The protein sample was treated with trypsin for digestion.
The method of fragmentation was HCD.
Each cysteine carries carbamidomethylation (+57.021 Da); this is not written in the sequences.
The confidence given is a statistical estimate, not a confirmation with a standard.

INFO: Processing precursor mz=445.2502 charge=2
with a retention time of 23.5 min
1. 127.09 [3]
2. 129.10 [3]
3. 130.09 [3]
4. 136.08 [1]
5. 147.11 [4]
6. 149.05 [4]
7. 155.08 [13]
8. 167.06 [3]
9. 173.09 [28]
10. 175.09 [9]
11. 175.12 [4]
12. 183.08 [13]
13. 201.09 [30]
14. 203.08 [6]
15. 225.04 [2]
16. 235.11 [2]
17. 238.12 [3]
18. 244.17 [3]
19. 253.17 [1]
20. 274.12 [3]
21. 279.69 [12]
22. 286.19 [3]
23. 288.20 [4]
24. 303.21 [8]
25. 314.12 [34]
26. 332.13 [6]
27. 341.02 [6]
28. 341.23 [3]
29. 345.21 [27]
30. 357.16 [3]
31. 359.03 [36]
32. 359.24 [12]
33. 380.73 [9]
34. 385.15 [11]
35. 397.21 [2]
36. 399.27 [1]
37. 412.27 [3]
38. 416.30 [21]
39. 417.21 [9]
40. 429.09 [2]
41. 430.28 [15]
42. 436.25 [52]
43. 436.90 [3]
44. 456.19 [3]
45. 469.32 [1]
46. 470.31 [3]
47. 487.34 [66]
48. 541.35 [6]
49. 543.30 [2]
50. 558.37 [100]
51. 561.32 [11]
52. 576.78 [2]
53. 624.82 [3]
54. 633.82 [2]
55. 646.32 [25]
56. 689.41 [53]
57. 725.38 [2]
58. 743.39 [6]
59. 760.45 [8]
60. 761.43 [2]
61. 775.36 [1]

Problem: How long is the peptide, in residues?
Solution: The peptide has 8 residues.

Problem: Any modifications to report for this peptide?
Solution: No, there is none to report.

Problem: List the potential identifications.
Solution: EAMAALRK
Estimated probability: 99%

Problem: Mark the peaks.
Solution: y1-H2O = 129.10, y1-NH3 = 130.09, y1 = 147.11, a2 = 173.09, internal AM-CO = 175.09, b2-H2O = 183.08, b2 = 201.09, internal AM = 203.08, y4++ = 244.17, internal AMA = 274.12, y5++ = 279.69, y2-NH3 = 286.19, y2 = 303.21, b3-H2O = 314.12, b3 = 332.13, internal ALR = 341.23, y6++ = 345.21, y7++ = 380.73, b4-H2O = 385.15, y3-NH3 = 399.27, y3 = 416.30, precursor-H2O++ = 436.25, b5-H2O = 456.19, y4-H2O = 469.32, y4-NH3 = 470.31, y4 = 487.34, y5-NH3 = 541.35, y5 = 558.37, y6 = 689.41, b7-H2O = 725.38, b7 = 743.39, y7 = 760.45

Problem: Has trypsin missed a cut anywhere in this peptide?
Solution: 1; cleavage was missed after R7.